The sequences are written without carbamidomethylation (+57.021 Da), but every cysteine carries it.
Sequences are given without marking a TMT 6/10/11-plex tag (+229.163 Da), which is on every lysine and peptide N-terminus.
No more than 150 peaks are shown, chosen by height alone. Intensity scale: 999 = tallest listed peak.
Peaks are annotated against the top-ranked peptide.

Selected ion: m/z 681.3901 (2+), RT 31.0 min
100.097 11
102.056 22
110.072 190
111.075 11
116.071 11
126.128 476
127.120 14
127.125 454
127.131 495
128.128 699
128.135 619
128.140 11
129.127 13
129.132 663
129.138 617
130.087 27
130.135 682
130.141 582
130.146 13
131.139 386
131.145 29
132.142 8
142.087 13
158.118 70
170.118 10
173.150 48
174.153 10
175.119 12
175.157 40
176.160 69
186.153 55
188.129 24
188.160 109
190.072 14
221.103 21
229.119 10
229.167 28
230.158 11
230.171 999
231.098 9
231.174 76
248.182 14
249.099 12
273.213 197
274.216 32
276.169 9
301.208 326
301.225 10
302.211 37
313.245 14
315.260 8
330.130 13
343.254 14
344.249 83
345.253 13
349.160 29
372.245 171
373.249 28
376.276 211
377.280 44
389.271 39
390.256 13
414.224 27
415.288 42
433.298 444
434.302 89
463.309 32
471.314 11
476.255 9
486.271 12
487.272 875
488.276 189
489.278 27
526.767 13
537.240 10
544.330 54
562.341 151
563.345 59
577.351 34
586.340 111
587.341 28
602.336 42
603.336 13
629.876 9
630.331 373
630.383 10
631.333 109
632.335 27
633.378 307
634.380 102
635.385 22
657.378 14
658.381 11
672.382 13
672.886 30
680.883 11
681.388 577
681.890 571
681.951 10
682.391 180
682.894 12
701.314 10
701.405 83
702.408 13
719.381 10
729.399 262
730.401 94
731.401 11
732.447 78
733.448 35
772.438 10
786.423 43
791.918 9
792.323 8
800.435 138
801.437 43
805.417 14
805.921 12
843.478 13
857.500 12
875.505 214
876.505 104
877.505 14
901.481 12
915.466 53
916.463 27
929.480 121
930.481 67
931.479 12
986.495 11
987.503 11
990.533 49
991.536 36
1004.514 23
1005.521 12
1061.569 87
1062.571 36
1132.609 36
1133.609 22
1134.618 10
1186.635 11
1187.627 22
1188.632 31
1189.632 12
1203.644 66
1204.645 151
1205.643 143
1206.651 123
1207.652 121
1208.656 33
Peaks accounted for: y1 = 376.276, y2 = 433.298, y3 = 562.341, y4 = 633.378, y5 = 732.447, y6 = 875.505, y7 = 990.533, y8 = 1061.569, b1 = 301.208, b2 = 372.245, b3 = 487.272, b4 = 630.331, b5 = 729.399, b6 = 800.435, b7 = 929.480, b8 = 986.495, y2-H2O = 415.288, y3-H2O = 544.330, y6-H2O = 857.500, a1 = 273.213, a2 = 344.249, a4 = 602.336, a5 = 701.405, a6 = 772.438, a7 = 901.481, p-H2O^2 = 672.382, p^2 = 681.388, internal ADE(me) = 330.130, Imm-E = 102.056, whole tag = 230.171, reporter = 126.128, reporter = 127.120, reporter = 127.125, reporter = 127.131, reporter = 128.128, reporter = 128.135, reporter = 128.140, reporter = 129.127, reporter = 129.132, reporter = 129.138, reporter = 130.135, reporter = 130.141, reporter = 130.146, reporter = 131.139, reporter = 131.145, reporter iso1 = 132.142, whole tag iso1 = 231.174, a1 iso1 = 274.216, b1 iso1 = 302.211, a2 iso1 = 345.253, b2 iso1 = 373.249, y1 iso1 = 377.280, y2 iso1 = 434.302, b3 iso1 = 488.276, b3 iso2 = 489.278, y3 iso1 = 563.345, a4 iso1 = 603.336, b4 iso1 = 631.333, b4 iso2 = 632.335, y4 iso1 = 634.380, y4 iso2 = 635.385, p^2 iso1 = 681.890, p^2 iso2 = 682.391, p^2 iso3 = 682.894, a5 iso1 = 702.408, b5 iso1 = 730.401, b5 iso2 = 731.401, y5 iso1 = 733.448, b6 iso1 = 801.437, y6 iso1 = 876.505, y6 iso2 = 877.505, b7 iso1 = 930.481, b7 iso2 = 931.479, b8 iso1 = 987.503, y7 iso1 = 991.536, y8 iso1 = 1062.571
Top candidate: AADE(me)VAEGK, 90%
PTMs: methylation on E4 | Molecular formula: C53[13C]8H102N12[15N]2O20 | Mass error: +3.9 ppm | Share of listed intensity explained: 85% | Bonds covered: 8 of 8 | Source protein: Fumarate hydratase, mitochondrial (Fh, P97807) | Residues: 120-128 | Neutral mass: 1360.766 Da | Order not fixed by the main ion series: none

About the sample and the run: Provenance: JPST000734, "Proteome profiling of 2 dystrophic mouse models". Sample source (organism): Mus musculus. Conditions of this sample: strain: C57BL/6 background; material: tibialis anterior muscle; health: mixed: healthy and Duchenne muscular dystrophy models; time: 16 weeks of age; multiplexed genotypes: wild type, mdx, mdx52 (3 mice each); fraction: IEF fraction 40. Protease for the digest: trypsin. Acquisition details: instrument Q Exactive, fragmentation HCD.